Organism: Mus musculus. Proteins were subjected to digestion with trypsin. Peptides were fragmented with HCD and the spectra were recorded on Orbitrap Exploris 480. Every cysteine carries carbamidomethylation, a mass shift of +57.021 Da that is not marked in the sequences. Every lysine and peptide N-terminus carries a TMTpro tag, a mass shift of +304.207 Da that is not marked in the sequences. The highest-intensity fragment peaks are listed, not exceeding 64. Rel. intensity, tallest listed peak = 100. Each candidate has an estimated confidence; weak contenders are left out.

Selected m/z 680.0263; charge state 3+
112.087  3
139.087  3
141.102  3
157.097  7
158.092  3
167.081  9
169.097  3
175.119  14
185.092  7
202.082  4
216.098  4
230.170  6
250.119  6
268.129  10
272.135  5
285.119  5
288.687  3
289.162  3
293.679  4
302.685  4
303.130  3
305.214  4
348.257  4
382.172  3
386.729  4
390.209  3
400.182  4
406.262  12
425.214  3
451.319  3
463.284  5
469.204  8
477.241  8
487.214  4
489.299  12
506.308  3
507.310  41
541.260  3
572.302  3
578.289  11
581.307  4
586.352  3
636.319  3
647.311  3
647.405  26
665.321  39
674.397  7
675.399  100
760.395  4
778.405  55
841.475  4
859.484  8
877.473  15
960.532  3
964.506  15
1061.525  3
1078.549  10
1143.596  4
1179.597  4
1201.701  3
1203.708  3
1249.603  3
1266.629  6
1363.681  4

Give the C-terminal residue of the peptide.
Arginine, i.e. R.

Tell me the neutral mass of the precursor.
By the relation M = (m/z − 1.00728) × 3, M is 2037.057 Da.

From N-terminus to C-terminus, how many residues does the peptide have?
A total of 17 residues.

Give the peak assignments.
175.119 y1, 289.162 y2, 390.209 y3, 477.241 y4, 578.289 y5, 665.321 y6, 778.405 y7, 877.473 y8, 964.506 y9, 1078.549 y10, 1179.597 y11, 1266.629 y12, 1363.681 y13, 406.262 b1, 507.310 b2, 675.399 b4, 859.484 b6, 960.532 b7, 158.092 y1-NH3, 272.135 y2-NH3, 647.311 y6-H2O, 760.395 y7-H2O, 1061.525 y10-NH3, 1249.603 y12-NH3, 489.299 b2-H2O, 586.352 b3-H2O, 841.475 b6-H2O, 1143.596 b9-H2O, 647.405 a4, 141.102 int PA-CO, 157.097 int PS-CO, 167.081 int PS-H2O, 169.097 int PA, 185.092 int PS, 202.082 int NS, 216.098 int TN, 285.119 int STN-H2O, 303.130 int STN, 400.182 int PSTN, 487.214 int PSTNS, 112.087 imm(R-NH3), 305.214 whole tag

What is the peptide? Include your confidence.
TTPAPSTNSVLSTSTNR (confident)

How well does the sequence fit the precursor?
Referenced to the computed m/z of 680.0294, the error is -4.5 ppm.

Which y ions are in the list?
y1, y2, y3, y4, y5, y6, y7, y8, y9, y10, y11, y12 and y13.

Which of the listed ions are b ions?
b1, b2, b4, b6 and b7.

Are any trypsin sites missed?
None were missed.